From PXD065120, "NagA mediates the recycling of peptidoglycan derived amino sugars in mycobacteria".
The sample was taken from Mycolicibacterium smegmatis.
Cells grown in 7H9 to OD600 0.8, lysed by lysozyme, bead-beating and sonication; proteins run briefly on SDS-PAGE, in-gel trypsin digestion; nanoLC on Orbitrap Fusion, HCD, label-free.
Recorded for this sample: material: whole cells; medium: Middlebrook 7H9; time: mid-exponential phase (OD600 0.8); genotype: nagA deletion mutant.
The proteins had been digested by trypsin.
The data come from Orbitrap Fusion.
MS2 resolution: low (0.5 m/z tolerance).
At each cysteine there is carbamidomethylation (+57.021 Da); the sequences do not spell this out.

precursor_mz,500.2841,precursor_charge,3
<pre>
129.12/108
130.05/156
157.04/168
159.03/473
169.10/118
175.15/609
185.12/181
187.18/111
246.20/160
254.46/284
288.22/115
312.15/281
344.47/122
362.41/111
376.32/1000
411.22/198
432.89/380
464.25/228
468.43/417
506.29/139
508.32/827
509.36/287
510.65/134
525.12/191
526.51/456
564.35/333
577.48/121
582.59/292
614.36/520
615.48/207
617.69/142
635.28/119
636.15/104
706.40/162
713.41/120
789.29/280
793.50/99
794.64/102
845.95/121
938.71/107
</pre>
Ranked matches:
  RPPILSEAEFLAR: 0.99
Chemical formula: C68H111N19O19 | Error: +0.1 ppm | Bonds covered: 7 of 12 | Protein: Ribonuclease E (rne, A0R152) | Position in protein: 364-376 | Precursor neutral mass: 1497.830 Da | Order taken from the database: R1-I4, S6-E7, F10-L11
Explained peaks:
- 129.12: a1
- 157.04: y1-H2O
- 175.15: y1
- 246.20: y2
- 432.89: b8++
- 464.25: b4
- 506.29: y4
- 577.48: b5
- 614.36: y11-H2O++
- 635.28: y5
- 706.40: y6
- 793.50: b7